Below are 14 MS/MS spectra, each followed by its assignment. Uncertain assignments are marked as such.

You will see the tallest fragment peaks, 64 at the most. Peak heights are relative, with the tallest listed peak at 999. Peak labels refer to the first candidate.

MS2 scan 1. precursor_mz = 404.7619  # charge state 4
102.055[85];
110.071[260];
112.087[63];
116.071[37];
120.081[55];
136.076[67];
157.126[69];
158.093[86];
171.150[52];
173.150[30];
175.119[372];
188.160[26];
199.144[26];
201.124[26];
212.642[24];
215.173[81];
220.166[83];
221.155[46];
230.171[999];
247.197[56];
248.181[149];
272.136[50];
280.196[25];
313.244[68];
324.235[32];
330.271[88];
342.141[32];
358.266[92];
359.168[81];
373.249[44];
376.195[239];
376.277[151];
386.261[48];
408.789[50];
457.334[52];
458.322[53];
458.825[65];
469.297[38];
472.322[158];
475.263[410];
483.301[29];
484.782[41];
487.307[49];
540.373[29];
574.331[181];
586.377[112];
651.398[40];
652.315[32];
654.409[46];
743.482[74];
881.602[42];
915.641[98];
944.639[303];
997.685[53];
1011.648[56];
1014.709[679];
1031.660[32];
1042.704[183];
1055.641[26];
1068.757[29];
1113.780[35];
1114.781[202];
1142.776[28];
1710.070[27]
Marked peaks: 175.119 is y1 | 376.195 is y3 | 475.263 is y4 | 574.331 is y5 | 358.266 is b1 | 457.334 is b2 | 586.377 is b3 | 472.322 is b4(2+) | 1042.704 is b5 | 158.093 is y1-17 | 272.136 is y2-17 | 359.168 is y3-17 | 220.166 is b2-18(2+) | 330.271 is a1 | 1014.709 is a5 | 102.055 is immonium E | 112.087 is immonium R-17 | 230.171 is cleaved tag
Top hit: (tmt)-KVEK(tmt)VVVSNR 75%; or K(tmt)VEK(tmt)VVVSNR 25%

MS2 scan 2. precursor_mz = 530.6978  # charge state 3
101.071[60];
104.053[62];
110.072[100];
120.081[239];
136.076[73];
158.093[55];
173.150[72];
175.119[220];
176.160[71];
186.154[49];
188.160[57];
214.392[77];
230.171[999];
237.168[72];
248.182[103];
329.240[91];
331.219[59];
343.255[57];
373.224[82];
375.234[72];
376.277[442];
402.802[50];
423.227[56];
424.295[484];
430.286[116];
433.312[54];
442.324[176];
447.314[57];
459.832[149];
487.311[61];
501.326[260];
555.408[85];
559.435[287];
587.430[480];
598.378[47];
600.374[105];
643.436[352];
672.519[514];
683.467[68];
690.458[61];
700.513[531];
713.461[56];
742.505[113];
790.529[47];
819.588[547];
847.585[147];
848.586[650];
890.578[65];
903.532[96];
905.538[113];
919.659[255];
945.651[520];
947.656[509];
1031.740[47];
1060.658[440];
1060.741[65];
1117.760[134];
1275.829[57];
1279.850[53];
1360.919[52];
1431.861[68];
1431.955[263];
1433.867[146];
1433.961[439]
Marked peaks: 376.277 is y1 | 237.168 is y2(2+) | 643.436 is y4 | 742.505 is y5 | 587.430 is b1 | 700.513 is b2 | 847.585 is b3 | 424.295 is b3(2+) | 559.435 is a1 | 672.519 is a2 | 819.588 is a3 | 120.081 is immonium F | 230.171 is cleaved tag | 848.586 is b3 isotope
Top hit: (tmt)-K(tmt)IFVLGPK(tmt) selected as M+1 98%
Calculated mass: 1588.0685 Da

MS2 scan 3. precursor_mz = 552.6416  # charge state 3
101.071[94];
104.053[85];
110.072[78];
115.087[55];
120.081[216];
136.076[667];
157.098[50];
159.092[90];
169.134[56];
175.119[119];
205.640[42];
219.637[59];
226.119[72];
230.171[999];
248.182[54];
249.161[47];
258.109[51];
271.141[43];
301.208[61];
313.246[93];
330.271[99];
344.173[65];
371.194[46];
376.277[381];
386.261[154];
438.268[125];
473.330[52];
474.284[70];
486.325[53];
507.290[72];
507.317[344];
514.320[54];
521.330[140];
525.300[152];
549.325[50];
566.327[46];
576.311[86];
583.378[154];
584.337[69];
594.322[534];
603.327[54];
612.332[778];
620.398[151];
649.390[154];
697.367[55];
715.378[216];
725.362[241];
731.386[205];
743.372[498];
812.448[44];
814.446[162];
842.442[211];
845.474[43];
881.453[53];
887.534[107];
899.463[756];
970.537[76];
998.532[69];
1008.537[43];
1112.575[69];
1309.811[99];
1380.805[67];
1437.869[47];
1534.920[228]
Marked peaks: 175.119 is y1 | 474.284 is y3 | 603.327 is y4 | 731.386 is y5 | 649.390 is b4 | 812.448 is b5 | 344.173 is y2-17 | 101.071 is a2 | 136.076 is immonium Y | 159.092 is immonium W | 230.171 is cleaved tag
Top hit: GAYK(tmt)YIQELWR 85%
Calculated mass: 1654.9034 Da
Precursor error: -0.3 ppm

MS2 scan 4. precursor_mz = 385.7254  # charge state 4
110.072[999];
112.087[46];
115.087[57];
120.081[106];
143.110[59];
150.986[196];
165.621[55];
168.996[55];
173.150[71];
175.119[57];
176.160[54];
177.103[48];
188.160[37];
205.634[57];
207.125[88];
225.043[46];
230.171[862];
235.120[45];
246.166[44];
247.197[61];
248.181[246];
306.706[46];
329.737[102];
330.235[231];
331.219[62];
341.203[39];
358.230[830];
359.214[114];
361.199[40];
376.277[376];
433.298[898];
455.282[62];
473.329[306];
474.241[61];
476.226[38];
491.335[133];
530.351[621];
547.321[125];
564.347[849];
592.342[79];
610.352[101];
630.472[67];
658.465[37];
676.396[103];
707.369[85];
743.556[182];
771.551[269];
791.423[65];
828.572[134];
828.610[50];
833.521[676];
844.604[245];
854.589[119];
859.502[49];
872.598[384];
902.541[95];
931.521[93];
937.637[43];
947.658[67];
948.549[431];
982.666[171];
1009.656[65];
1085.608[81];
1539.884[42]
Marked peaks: 376.277 is y1 | 473.329 is y2 | 833.521 is y5 | 948.549 is y6 | 1085.608 is y7 | 358.230 is b1 | 455.282 is b2 | 592.342 is b3 | 707.369 is b4 | 306.706 is y3-17(2+) | 931.521 is y6-17 | 330.235 is a1 | 564.347 is a3 | 1539.884 is parent | 207.125 is PH-28 internal | 235.120 is PH internal | 361.199 is GFR internal | 476.226 is N(deam)GFR internal | 110.072 is immonium H | 112.087 is immonium R-17 | 120.081 is immonium F | 230.171 is cleaved tag
Top hit: (tmt)-QPHN(deam)GFRPK(tmt) 99%
Calculated mass: 1538.8723 Da
Precursor error: +0.1 ppm

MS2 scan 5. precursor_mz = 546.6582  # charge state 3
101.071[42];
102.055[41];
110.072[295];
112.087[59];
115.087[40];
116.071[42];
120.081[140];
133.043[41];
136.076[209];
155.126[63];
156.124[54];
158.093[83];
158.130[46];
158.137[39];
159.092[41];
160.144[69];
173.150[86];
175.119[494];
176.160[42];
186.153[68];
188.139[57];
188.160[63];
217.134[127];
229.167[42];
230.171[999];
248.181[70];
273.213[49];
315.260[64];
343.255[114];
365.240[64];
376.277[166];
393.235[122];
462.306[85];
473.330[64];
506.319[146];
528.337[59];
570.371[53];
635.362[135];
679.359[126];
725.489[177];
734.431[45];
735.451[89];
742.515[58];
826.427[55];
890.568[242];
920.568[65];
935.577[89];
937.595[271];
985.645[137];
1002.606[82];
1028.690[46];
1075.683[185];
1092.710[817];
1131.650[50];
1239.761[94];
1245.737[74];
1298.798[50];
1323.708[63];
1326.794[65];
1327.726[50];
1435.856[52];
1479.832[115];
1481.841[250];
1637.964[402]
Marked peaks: 175.119 is y1 | 1002.606 is y6 | 1131.650 is y7 | 393.235 is b1 | 506.319 is b2 | 635.362 is b3 | 734.431 is b4 | 158.093 is y1-17 | 365.240 is a1 | 102.055 is immonium E | 110.072 is immonium H | 112.087 is immonium R-17 | 120.081 is immonium F | 136.076 is immonium Y | 230.171 is cleaved tag
Top hit: (tmt)-YIEVFK(tmt)SHR selected as M+1 99%
Calculated mass: 1635.9503 Da

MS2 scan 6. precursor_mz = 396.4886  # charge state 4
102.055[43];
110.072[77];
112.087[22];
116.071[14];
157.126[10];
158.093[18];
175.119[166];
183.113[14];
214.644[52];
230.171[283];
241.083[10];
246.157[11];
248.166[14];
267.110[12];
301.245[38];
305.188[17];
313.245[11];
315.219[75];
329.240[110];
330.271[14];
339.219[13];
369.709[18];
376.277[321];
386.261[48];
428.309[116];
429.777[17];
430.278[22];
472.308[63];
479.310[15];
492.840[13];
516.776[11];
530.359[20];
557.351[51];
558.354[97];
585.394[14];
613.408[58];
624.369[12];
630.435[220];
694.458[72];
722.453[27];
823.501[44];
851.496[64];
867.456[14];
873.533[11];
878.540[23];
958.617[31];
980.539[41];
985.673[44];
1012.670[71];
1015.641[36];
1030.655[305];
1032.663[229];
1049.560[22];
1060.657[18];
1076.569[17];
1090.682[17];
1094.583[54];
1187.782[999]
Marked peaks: 376.277 is y1 | 585.394 is b3 | 722.453 is b4 | 851.496 is b5 | 980.539 is b6 | 1094.583 is b7 | 1076.569 is b7-18 | 694.458 is a4 | 823.501 is a5 | 102.055 is immonium E | 110.072 is immonium H | 230.171 is cleaved tag
Top hit: LNK(tmt)HEENLK(tmt) 90%
Calculated mass: 1581.9244 Da
Precursor error: +0.5 ppm

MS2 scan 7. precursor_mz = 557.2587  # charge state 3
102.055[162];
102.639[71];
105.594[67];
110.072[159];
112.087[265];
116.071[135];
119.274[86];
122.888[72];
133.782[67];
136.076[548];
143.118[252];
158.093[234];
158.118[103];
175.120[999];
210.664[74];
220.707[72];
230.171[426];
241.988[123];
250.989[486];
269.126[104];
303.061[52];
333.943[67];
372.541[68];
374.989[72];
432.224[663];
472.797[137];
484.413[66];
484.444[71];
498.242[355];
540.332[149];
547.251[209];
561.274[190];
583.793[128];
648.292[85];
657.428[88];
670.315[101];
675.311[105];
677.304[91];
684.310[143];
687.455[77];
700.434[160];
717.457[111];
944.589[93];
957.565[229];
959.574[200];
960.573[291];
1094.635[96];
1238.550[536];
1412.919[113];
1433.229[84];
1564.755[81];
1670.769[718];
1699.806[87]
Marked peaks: 175.120 is y1 | 547.251 is y5 | 675.311 is y6 | 432.224 is b2 | 561.274 is b3 | 498.242 is b6(2+) | 1238.550 is b8 | 648.292 is b9(2+) | 158.093 is y1-17 | 102.055 is immonium E | 112.087 is immonium R-17 | 136.076 is immonium Y | 230.171 is cleaved tag
Top hit: (tmt)-SDEDRYQN(deam)GAER 98%
Calculated mass: 1668.7542 Da
Precursor error: +0.0 ppm

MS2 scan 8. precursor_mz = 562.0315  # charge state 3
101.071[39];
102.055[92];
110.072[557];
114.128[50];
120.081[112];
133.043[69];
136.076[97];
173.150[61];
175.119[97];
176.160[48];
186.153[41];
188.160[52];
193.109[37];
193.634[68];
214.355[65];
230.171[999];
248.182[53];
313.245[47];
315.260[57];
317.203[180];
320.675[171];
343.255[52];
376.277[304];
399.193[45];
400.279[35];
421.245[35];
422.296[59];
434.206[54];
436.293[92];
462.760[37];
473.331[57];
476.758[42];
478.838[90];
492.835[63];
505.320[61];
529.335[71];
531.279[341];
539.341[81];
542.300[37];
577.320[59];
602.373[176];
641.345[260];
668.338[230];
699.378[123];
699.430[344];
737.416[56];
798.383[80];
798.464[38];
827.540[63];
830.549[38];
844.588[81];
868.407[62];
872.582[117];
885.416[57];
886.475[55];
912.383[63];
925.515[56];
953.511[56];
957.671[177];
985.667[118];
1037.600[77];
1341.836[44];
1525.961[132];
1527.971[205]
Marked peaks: 376.277 is y1 | 505.320 is y2 | 602.373 is y3 | 699.430 is y4 | 343.255 is b1 | 400.279 is b2 | 436.293 is b4(2+) | 492.835 is b5(2+) | 315.260 is a1 | 102.055 is immonium E | 230.171 is cleaved tag
Top hit: (tmt)-IGNK(tmt)LPPEK(tmt) selected as M+1 99%
Calculated mass: 1682.0699 Da

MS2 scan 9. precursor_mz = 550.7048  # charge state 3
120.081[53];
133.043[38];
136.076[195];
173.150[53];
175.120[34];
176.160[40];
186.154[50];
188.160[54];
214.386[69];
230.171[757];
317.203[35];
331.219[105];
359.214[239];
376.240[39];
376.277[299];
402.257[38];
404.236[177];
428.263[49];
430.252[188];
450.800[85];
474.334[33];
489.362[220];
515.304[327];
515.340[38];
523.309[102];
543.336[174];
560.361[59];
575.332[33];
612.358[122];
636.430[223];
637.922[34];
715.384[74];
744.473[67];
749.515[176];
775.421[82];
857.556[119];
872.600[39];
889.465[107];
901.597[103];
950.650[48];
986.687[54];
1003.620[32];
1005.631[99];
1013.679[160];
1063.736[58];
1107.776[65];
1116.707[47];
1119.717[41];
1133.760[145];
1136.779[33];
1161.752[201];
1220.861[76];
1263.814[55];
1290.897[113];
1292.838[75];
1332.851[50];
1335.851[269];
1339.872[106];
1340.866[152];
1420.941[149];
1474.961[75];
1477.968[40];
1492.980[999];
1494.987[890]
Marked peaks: 376.277 is y1 | 489.362 is y2 | 636.430 is y3 | 749.515 is y4 | 1290.897 is y7 | 359.214 is b1 | 430.252 is b2 | 543.336 is b3 | 450.800 is b4(2+) | 1013.679 is b5 | 331.219 is a1 | 402.257 is a2 | 515.340 is a3 | 120.081 is immonium F | 230.171 is cleaved tag
Top hit: (tmt)-EALK(tmt)LFLK(tmt) selected as M+1 99%
Calculated mass: 1648.0896 Da

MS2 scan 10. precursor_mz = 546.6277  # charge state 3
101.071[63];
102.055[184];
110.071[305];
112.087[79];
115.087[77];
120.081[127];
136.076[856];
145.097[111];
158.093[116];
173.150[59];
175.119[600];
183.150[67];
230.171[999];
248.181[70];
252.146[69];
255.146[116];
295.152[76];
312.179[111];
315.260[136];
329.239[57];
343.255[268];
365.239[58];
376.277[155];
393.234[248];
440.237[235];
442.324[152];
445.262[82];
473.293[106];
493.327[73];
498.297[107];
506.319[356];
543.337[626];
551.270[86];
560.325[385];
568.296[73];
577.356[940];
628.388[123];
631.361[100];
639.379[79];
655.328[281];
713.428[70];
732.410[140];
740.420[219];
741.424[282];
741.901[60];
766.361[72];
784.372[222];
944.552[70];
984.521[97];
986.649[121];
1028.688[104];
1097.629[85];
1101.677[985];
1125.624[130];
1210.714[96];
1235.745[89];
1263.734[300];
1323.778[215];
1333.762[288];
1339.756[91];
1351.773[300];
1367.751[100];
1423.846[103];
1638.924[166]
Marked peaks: 175.119 is y1 | 312.179 is y2 | 440.237 is y4 | 568.296 is y5 | 655.328 is y6 | 784.372 is y7 | 393.234 is b1 | 506.319 is b2 | 577.356 is b3 | 740.420 is b4 | 158.093 is y1-17 | 295.152 is y2-17 | 551.270 is y5-17 | 766.361 is y7-18 | 365.239 is a1 | 101.071 is immonium Q | 102.055 is immonium E | 110.071 is immonium H | 112.087 is immonium R-17 | 136.076 is immonium Y | 230.171 is cleaved tag | 741.424 is b4 isotope
Top hit: (tmt)-YIAYIESQGAHR selected as M+1 99%
Calculated mass: 1635.8572 Da

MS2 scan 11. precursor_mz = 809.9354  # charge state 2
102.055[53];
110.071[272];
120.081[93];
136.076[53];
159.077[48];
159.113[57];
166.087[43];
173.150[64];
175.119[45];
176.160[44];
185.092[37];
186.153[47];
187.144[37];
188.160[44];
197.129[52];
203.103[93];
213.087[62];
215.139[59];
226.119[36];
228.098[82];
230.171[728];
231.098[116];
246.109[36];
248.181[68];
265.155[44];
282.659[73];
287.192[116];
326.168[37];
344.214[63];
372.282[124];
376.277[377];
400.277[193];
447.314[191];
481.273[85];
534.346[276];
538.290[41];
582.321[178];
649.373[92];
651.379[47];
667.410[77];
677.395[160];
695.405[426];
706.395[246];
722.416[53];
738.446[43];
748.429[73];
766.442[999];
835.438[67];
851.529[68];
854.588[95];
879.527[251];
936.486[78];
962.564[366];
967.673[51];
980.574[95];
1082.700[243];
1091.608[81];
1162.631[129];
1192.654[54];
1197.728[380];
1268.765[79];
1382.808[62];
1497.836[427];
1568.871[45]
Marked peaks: 166.087 is y1 | 265.155 is y2 | 344.214 is b1 | 481.273 is b2 | 582.321 is b3 | 695.405 is b4 | 766.442 is b5 | 879.527 is b6 | 980.574 is b7 | 677.395 is b4-18 | 748.429 is b5-18 | 962.564 is b7-18 | 1091.608 is b8-18 | 1192.654 is b9-18 | 667.410 is a4 | 738.446 is a5 | 851.529 is a6 | 228.098 is TGS-18 internal | 246.109 is TGS internal | 102.055 is immonium E | 110.071 is immonium H | 120.081 is immonium F | 230.171 is cleaved tag
Top hit: (tmt)-NHTLALTETGSVF 99%
Calculated mass: 1617.8565 Da
Precursor error: -0.2 ppm

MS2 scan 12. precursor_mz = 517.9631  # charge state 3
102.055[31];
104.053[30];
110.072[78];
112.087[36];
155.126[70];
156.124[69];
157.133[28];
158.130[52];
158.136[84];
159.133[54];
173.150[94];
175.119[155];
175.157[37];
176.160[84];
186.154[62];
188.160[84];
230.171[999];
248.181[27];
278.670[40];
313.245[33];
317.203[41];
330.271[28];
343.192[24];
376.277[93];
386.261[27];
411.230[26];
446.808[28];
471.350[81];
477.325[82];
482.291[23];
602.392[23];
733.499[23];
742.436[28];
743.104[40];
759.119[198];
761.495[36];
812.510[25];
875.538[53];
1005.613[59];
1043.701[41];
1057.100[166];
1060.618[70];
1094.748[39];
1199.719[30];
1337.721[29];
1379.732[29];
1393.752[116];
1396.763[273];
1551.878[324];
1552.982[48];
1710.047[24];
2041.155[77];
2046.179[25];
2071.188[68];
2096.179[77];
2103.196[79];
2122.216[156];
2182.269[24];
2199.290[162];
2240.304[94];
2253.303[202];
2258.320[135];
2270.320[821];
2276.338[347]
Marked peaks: 175.119 is y1 | 411.230 is y4(2+) | 471.350 is b2 | 602.392 is b3 | 330.271 is a1 | 1551.878 is parent | 102.055 is immonium E | 104.053 is immonium M | 112.087 is immonium R-17 | 230.171 is cleaved tag
Top hit: K(tmt)LMEEC(cam)K(tmt)R 50%

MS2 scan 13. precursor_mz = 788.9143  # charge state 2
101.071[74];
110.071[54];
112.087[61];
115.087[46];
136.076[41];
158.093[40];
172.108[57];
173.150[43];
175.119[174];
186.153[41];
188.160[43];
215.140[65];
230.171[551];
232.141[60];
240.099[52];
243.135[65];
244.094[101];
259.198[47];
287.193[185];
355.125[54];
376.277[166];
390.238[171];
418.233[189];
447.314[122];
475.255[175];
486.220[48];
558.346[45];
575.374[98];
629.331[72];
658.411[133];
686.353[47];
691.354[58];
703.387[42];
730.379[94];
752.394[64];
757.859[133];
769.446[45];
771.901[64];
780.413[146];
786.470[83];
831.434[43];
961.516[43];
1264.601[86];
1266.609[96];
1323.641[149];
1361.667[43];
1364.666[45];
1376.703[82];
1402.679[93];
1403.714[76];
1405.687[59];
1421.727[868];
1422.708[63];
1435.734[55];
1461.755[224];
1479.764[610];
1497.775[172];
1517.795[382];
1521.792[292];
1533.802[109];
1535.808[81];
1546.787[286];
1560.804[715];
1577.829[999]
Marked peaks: 175.119 is y1 | 232.141 is y2 | 287.193 is b1 | 418.233 is b2 | 475.255 is b3 | 629.331 is b5 | 730.379 is b6 | 158.093 is y1-17 | 259.198 is a1 | 390.238 is a2 | 112.087 is immonium R-17 | 136.076 is immonium Y | 230.171 is cleaved tag
Top hit: (tmt)-GMGPGTPAGYGR(me)GR 35%

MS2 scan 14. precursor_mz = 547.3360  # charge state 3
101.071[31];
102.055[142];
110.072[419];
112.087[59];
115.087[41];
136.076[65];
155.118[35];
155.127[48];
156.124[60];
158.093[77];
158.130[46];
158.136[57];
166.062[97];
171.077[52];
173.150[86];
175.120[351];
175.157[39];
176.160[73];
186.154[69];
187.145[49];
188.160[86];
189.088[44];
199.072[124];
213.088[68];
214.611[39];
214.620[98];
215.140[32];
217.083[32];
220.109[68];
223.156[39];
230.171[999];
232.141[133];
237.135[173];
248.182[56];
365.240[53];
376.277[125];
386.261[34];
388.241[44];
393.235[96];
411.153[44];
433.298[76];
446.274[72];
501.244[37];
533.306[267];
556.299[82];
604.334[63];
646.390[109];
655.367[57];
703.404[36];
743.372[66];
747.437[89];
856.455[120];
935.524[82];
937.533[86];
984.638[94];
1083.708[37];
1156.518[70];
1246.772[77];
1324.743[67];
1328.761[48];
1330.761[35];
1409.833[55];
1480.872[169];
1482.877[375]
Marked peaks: 376.277 is y1 | 433.298 is y2 | 984.638 is y5 | 1083.708 is y6 | 1246.772 is y7 | 393.235 is b1 | 556.299 is b2 | 655.367 is b3 | 365.240 is a1 | 110.072 is immonium H | 136.076 is immonium Y | 230.171 is cleaved tag
Top hit: (tmt)-YYVGHK(tmt)GK(tmt) selected as M+1 65%

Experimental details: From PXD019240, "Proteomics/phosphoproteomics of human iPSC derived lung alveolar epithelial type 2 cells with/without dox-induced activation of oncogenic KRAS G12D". The analysed material came from Homo sapiens. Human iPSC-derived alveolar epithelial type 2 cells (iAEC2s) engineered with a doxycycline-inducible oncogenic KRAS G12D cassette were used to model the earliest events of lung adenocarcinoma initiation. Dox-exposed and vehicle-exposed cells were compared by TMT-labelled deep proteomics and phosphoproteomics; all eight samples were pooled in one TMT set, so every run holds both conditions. Proteins were cut into peptides with trypsin. The instrument in this experiment was Q Exactive HF-X. Fragment m/z values are singly charged equivalents where a charge could be assigned, and as recorded otherwise.